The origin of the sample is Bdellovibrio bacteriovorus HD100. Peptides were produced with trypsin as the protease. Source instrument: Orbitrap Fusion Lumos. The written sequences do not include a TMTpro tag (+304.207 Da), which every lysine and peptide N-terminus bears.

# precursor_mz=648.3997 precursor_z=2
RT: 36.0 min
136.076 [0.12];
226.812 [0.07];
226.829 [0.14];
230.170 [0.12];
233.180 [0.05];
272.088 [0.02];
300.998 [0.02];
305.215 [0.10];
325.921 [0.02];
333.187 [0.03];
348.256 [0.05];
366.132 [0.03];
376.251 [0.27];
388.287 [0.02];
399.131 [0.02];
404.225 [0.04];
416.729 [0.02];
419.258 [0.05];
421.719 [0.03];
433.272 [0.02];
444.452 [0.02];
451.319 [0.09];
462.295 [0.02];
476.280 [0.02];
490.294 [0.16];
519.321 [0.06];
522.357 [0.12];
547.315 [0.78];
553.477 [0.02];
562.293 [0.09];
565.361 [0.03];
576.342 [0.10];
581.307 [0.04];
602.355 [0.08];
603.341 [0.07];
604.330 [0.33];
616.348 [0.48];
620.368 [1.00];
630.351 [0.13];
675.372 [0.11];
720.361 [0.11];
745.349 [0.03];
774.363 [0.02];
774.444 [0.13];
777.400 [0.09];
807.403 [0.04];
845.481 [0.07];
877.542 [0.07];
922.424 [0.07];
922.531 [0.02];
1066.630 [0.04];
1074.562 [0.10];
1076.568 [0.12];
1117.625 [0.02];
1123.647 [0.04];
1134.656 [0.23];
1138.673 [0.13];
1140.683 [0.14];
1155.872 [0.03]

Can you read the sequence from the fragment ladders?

At charge 2+, a precursor m/z of 648.3997 gives a neutral mass of 1294.785 Da.

y fragments, read from the C-terminus, starting with one water and one proton (19.018):
y1 451.319: +432.301 = K(+304.21)
y2 522.357: +71.038 = A
y? 877.542: +355.185 = residues not identified by this step
Interval from the last y ion to the full peptide (MH+): 418.25 = N with the terminal +304.21

b ladder, read from the N-terminal end, beginning with a proton (1.007):
b1 419.258: +418.251 = N with the terminal +304.21
b2 476.280: +57.022 = G
b4 675.372: +199.092 = a gap that fits A + Q (order open)
b5 774.444: +99.072 = V
b6 845.481: +71.037 = A
What is left from the last b ion to MH+ less water: 432.30 = K(+304.21)

What the steps support is NG[199.092]VAK; they leave the rest open.

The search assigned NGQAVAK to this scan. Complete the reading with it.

199.092: QA, 199.096 by calculation
Calculated mass 1294.785 Da; observed 1294.785 Da.

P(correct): 98%
Fragment matches: 451.319 -> y1+ +K, 522.357 -> y2+ +A, 877.542 -> y6+, 419.258 -> b1+ +N, 476.280 -> b2+ +G, 675.372 -> b4+ +QA, 774.444 -> b5+ +V, 845.481 -> b6+ +A, 576.342 -> a3+, 305.215 -> whole tag